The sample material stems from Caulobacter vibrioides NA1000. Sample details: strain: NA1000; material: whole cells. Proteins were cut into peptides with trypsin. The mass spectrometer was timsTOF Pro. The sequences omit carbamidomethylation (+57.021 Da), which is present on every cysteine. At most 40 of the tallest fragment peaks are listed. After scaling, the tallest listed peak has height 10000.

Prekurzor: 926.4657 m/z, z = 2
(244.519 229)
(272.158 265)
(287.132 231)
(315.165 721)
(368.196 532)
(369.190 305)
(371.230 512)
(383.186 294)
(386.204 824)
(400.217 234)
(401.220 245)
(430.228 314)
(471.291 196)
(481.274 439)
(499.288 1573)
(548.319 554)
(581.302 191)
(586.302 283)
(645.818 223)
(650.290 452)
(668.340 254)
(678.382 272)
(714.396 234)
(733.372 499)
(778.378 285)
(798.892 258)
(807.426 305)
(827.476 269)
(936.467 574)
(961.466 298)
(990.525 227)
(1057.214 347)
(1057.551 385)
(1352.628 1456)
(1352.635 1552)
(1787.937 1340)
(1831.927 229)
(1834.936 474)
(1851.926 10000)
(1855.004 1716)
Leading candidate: VQSAIPM[Oxidation]ATVCEPYIR with an M+1 precursor, probability 80%
Interpreted peaks: y4 (548.319); y7 (936.467); y11 (1352.635); y12(2+) (733.372); b3 (315.165); b4 (386.204); b5 (499.288); b4-H2O (368.196); b5-H2O (481.274); a5 (471.291); QSAI internal (400.217)